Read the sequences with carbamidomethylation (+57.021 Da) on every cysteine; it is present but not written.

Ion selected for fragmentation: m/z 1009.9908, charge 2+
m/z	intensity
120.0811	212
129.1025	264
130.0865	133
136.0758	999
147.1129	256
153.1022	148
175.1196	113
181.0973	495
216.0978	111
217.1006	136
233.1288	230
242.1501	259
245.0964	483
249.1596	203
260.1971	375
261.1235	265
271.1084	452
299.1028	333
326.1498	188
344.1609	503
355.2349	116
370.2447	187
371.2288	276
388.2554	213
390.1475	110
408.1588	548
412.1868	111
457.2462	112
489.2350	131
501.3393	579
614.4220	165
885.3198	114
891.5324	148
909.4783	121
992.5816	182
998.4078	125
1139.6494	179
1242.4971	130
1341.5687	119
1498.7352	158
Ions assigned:
imm F 120.0811
y1-H2O 129.1025
y1-NH3 130.0865
imm Y 136.0758
y1 147.1129
b2-CH4SO 181.0973
int TN 216.0978
a2 217.1006
int PY-CO 233.1288
int LQ 242.1501
b2 245.0964
y2 260.1971
int PY 261.1235
b3-CH4SO 344.1609
int ILQ 355.2349
y3-H2O 370.2447
y3-NH3 371.2288
y3 388.2554
b3-H2O 390.1475
b3 408.1588
b4-CH4SO 457.2462
int PYLD 489.2350
y4 501.3393
y5 614.4220
y7 891.5324
y8 992.5816
y9 1139.6494
b10 1242.4971
b11-CH4SO 1341.5687
y12 1498.7352
Ranking:
1) M[Oxidation]PYLDEDFTNYILQLK | fairly high, 95%
2) MP[Oxidation]YLDEDFTNYILQLK | very low, 5%
The fragments leave the site open.
Mods: oxidation on M1 | Mass error: -1.8 ppm | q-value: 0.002 | Measured neutral mass: 2017.967 Da | Residues the ladder does not order: M1-P2, D5-D7

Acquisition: Organisms in this study: Spodoptera frugiperda and Trichoplusia ni. Sample details: strain: Sf21; material: cells; extract: tryptic peptides, high pH reversed-phase prefractionated; method: MaxQuant Andromeda peak list, HCD FTMS. The digest was prepared with trypsin. Where isotope peaks gave a fragment's charge, it was converted to its singly charged m/z.